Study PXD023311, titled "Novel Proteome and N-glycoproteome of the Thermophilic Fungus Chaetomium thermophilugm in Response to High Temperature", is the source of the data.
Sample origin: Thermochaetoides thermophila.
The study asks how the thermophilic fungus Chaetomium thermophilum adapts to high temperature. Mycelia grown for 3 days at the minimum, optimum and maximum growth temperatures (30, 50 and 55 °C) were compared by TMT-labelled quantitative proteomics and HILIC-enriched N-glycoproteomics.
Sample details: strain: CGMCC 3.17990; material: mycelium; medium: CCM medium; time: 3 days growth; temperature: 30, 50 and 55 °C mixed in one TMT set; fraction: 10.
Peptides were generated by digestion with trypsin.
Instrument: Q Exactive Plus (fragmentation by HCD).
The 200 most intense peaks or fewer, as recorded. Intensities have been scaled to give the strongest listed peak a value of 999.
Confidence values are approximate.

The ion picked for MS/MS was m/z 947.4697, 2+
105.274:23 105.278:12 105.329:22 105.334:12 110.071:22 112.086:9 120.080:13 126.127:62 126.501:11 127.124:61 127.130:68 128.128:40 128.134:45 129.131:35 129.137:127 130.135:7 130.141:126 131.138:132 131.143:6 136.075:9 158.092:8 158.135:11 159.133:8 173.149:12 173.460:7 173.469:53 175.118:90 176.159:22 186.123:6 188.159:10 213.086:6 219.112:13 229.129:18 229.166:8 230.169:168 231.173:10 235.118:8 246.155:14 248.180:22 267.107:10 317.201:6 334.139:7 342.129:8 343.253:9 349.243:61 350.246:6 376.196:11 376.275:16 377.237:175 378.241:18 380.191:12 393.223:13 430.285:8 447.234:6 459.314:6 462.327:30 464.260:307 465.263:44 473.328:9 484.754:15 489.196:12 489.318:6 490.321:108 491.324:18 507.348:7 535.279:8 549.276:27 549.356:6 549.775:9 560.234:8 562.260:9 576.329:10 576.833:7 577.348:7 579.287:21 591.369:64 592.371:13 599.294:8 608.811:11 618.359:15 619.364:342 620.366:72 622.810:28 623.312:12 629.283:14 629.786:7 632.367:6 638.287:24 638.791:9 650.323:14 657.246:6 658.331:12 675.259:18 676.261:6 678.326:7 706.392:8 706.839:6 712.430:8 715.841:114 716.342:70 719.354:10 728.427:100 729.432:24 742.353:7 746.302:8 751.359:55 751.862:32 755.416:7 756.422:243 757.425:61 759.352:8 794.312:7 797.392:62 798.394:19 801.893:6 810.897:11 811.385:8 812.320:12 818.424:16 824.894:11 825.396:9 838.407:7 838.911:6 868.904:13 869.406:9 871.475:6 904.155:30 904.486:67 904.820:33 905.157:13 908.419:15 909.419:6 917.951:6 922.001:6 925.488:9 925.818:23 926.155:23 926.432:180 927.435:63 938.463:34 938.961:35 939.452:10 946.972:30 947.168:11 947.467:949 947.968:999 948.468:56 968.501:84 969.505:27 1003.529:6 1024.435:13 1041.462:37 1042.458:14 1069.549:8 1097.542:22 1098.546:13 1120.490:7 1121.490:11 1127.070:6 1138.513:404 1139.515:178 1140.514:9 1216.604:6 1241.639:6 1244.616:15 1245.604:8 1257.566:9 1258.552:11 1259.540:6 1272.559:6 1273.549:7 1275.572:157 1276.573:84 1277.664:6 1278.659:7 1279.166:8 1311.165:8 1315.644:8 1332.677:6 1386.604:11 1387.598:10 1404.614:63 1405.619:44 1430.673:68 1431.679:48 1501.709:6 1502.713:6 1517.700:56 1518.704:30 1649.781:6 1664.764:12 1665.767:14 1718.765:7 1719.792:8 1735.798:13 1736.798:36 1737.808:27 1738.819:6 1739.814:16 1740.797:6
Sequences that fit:
  [TMT6plex]-FLEHPDEFADAFAR (confidence 99%)
Modifications: a TMT 6/10/11-plex tag on the N-terminus
Formula: C85[13C]4H125N20[15N]O25
Precursor mass error: -0.6 ppm
Matched intensity: 87%
Backbone bonds with an ion: 13 of 13
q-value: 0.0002
Protein match: Catalase-peroxidase (katG, G0SFS6)
Residues: 385-398
Protein's organism: Chaetomium thermophilum
Precursor neutral mass: 1892.925 Da
Peak annotations:
mz,ion
947.968,parent++ isotope
947.467,parent++
1138.513,y10
619.364,b3
464.260,y4
756.422,b4
926.432,y8
1139.515,y10 isotope
377.237,b1
230.169,cleaved tag
1275.572,y11
131.138,tag reporter
129.137,tag reporter
130.141,tag reporter
715.841,b10++
490.321,b2
728.427,a4
175.118,y1
1276.573,y11 isotope
968.501,b6
620.366,b3 isotope
716.342,b10++ isotope
1430.673,b10
127.130,tag reporter
591.369,a3
927.435,y8 isotope
1404.614,y12
126.127,tag reporter
797.392,y7
127.124,tag reporter
349.243,a1
757.425,b4 isotope
948.468,parent++ 2nd isotope
1517.700,y13
751.359,b11++
1431.679,b10 isotope
128.134,tag reporter
465.263,y4 isotope
1405.619,y12 isotope
128.128,tag reporter
1041.462,y9
938.961,parent-H2O++ isotope
129.131,tag reporter
938.463,parent-H2O++
751.862,b11++ isotope
1518.704,y13 isotope
462.327,a2
622.810,b8++
549.276,b7++
969.505,b6 isotope
729.432,a4 isotope
638.287,y11++
110.071,immonium H
1097.542,b7
579.287,y5
798.394,y7 isotope
491.324,b2 isotope
229.129,y2-NH3
675.259,int. PDEFAD
378.241,b1 isotope
908.419,y8-H2O
1244.616,b8
1042.458,y9 isotope
650.323,y6
629.283,y11-H2O++
246.155,y2
219.112,int. FA
1024.435,y9-NH3
592.371,a3 isotope
120.080,immonium F
393.223,y3
1098.546,b7 isotope
489.196,int. PDEF
658.331,b9++
623.312,b8++ isotope
380.191,int. LEH
1121.490,y10-NH3
1386.604,y12-H2O
376.196,y3-NH3
1258.552,y11-NH3
824.894,b12++
267.107,int. EH
1387.598,y12-H2O isotope
231.173,cleaved tag isotope
549.775,b7++ isotope
1257.566,y11-H2O
825.396,b12++ isotope
562.260,y5-NH3
112.086,immonium R-NH3
638.791,y11++ isotope
1140.514,y10 2nd isotope
235.118,int. HP
759.352,y13++
342.129,int. PDE
1069.549,a7
560.234,int. PDEFA
158.092,y1-NH3
1315.644,b9
629.786,y11-H2O++ isotope
130.135,tag reporter
742.353,b11-H2O++
334.139,int. FAD
213.086,int. PD
1501.709,b11
676.261,int. PDEFAD isotope
706.839,b10-H2O++
1502.713,b11 isotope
909.419,y8-H2O isotope
131.143,tag reporter
350.246,a1 isotope
447.234,y4-NH3